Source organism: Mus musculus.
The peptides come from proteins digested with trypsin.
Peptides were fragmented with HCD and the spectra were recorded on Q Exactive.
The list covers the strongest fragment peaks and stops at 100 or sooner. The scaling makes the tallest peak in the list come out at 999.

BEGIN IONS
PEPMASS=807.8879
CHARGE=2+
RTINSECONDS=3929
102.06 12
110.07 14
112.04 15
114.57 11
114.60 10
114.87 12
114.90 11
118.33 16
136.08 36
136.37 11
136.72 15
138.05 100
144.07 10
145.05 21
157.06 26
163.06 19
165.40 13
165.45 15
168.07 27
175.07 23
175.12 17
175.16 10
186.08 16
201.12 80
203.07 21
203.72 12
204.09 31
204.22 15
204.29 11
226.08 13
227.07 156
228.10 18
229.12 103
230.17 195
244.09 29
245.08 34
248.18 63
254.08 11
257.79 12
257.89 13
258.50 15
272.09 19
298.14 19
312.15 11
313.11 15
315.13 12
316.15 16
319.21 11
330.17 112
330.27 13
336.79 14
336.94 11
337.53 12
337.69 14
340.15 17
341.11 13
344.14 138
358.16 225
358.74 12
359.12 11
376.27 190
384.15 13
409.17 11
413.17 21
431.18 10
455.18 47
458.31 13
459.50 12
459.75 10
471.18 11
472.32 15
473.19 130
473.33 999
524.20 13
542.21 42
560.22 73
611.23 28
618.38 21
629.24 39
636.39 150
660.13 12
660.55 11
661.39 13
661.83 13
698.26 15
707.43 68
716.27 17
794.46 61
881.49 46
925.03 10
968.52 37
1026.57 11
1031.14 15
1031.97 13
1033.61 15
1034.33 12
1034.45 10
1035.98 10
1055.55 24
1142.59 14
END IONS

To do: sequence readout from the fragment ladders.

The precursor's neutral mass is 1613.761 Da, given m/z 807.8879 and charge 2+.

y ladder, read from the C-terminal end, beginning with water plus a proton (19.018):
y1 376.27: +357.25 = K(+229.16)
y2 473.33: +97.06 = P
y3 636.39: +163.06 = Y
y4 707.43: +71.04 = A
y5 794.46: +87.03 = S
y6 881.49: +87.03 = S
y7 968.52: +87.03 = S
y8 1055.55: +87.03 = S
y9 1142.59: +87.04 = S
Spacing between the final y ion and MH+: 472.18 = a stretch that the mass alone does not identify

Here is the b series, read from the N-terminus and starting from a proton (1.007):
b2 245.08: +244.07 = possibly D + E, or M(+15.99) + P
b3 358.16: +113.08 = L/I
b4 473.19: +115.03 = D
b5 560.22: +87.03 = S

Sequence with mass gaps: [gap 244.07]LDSSSSSAYPK(+229.16). Mass does not tell L from I, so L stands for either.

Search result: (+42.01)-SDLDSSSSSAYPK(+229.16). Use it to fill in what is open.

(+42.01)-SD weighs 244.070, for the gap of 244.07.
Peptide mass: 1613.762 Da (calculated).

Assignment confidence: 0.99
Peaks accounted for: 473.33 -> y2, 358.16 -> b3, 230.17 -> cleaved tag, 376.27 -> y1, 227.07 -> b2-H2O, 636.39 -> y3, 344.14 -> DLD internal, 473.19 -> b4, 330.17 -> a3, 229.12 -> DL internal, 201.12 -> DL-CO internal, 560.22 -> b5, 707.43 -> y4, 794.46 -> y5, 455.18 -> b4-H2O, 881.49 -> y6, 542.21 -> b5-H2O, 629.24 -> b6-H2O, 968.52 -> y7, 136.08 -> imm Y, 245.08 -> b2, 157.06 -> SS-H2O internal, 1055.55 -> y8, 175.07 -> SS internal, 203.07 -> DS internal, 618.38 -> y3-H2O, 298.14 -> LDS-H2O internal, 340.15 -> b3-H2O, 716.27 -> b7-H2O, 316.15 -> LDS internal, 1142.59 -> y9, 102.06 -> a1, 409.17 -> SSAY internal, 431.18 -> DLDS internal